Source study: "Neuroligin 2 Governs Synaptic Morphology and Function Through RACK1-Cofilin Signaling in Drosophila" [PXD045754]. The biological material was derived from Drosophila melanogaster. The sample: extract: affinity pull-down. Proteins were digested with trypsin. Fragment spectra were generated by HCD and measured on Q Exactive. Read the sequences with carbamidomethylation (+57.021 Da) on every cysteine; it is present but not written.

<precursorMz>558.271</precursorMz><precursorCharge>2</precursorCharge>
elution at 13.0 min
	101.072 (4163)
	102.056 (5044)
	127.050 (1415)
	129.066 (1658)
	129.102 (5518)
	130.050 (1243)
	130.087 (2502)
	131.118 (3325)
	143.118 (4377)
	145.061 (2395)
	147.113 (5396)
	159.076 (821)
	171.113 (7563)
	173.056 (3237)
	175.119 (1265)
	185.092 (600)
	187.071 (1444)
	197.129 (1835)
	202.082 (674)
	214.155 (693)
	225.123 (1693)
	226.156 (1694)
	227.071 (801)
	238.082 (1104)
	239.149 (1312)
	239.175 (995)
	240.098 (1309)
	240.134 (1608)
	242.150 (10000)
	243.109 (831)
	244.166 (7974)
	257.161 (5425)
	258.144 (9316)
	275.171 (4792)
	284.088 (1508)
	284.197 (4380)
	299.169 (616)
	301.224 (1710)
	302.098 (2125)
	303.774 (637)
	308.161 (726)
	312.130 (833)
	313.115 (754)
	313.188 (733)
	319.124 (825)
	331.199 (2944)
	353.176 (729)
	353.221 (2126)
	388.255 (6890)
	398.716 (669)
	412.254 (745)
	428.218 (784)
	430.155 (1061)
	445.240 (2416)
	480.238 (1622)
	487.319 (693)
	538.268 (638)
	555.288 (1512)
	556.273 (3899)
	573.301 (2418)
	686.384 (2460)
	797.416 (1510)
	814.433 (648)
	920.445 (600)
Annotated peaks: y1 +K at 147.113, y2 +P at 244.166, y3 +S at 331.199, y4 +N at 445.240, y5 +Q at 573.301, y6 +I at 686.384, y7 +Q at 814.433, b2 +DG at 173.056, b3 +E at 302.098, b4 +Q at 430.155, y1-18 at 129.102, y1-17 at 130.087, y2-18 at 226.156, y3-18 at 313.188, y4-17 at 428.218, y5-18 at 555.288, y5-17 at 556.273, y7-17 at 797.416, y7-18^2 at 398.716, b3-18 at 284.088, a2 at 145.061, immonium Q at 101.072, immonium E at 102.056
Ranking:
1. DGEQIQNSPK - 99%
Mods: none; Molecular formula: C45H74N14O19; Intensity explained: 41%; Backbone bonds with an ion: 8 of 9; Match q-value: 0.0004; Source protein: Stretchin-Mlck, isoform R (Strn-Mlck, A1ZA73); Position in protein: 1281-1290; Taxon: Drosophila melanogaster; Stretches of unproven order: D1-G2